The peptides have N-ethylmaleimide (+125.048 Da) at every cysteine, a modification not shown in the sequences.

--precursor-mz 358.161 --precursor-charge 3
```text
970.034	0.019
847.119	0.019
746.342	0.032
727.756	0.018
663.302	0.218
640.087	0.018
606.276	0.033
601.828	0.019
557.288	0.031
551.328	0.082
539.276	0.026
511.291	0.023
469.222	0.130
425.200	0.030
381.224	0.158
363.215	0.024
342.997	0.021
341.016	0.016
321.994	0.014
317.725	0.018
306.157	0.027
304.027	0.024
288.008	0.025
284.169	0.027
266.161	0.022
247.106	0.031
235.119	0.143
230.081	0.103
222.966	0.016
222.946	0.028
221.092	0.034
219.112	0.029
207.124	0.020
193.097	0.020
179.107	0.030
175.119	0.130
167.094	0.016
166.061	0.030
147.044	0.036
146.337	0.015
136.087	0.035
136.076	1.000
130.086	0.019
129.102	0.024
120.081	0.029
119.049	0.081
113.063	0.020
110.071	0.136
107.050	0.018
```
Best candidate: VYM[Oxidation]GHYMR (confidence 95%)
PTMs: oxidation on M3; Chemical formula: C47H69N13O12S2; Monoisotopic mass: 1071.4630 Da; Share of listed intensity explained: 59%; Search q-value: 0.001; Protein: Glucose-1-phosphatase (agp, P19926); Location: 80-87; Species: Escherichia coli; Precursor neutral mass: 1071.461 Da; Termini: one end was not made by the enzyme; Order taken from the database: V1-M3
Fragment ions:
136.076,Imm-Y
663.302,y5
235.119,y3++
110.071,Imm-H
469.222,y3
175.119,y1
606.276,y4
746.342,y6-CH4SO
306.157,y2

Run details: The specimen is from Escherichia coli. Sample conditions: material: periplasmic proteins; medium: M9 medium; mixed: unlabeled and 15N-labeled cells; fraction: 7. Peptides were produced with trypsin as the protease. Acquisition: HCD on Q Exactive.